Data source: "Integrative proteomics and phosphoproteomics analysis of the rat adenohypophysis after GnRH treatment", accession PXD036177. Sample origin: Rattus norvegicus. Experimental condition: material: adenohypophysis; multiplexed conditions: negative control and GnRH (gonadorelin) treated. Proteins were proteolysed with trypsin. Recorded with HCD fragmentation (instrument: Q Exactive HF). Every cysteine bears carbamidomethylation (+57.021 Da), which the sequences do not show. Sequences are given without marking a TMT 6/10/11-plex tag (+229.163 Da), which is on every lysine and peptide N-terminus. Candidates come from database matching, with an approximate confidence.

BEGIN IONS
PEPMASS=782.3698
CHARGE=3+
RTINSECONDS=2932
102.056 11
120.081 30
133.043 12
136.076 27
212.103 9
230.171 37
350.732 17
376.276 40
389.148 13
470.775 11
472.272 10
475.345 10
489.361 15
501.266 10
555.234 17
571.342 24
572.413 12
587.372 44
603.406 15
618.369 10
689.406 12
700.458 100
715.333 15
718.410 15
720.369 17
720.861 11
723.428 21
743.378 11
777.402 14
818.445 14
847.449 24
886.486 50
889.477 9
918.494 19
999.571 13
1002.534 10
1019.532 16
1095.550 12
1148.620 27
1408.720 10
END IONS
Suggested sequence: TSSLAEAENMADLIDGYCR (90%)
PTMs: only the fixed ones; Chemical formula: C94[13C]4H158N25[15N]O36S2; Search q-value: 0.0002; Source protein: Protein-tyrosine kinase 2-beta (Ptk2b, P70600); Protein positions: 335-353; Organism: Rattus norvegicus; Observed mass: 2344.088 Da; Order not fixed by the main ion series: T1-L4, E8-D15, G16-R19
Ions assigned: 555.234: y(4); 618.369: b(4); 689.406: b(5) +A; 818.445: b(6) +E; 889.477: b(7) +A; 102.056: imm(E); 133.043: imm(C(cam)); 136.076: imm(Y); 230.171: intact tag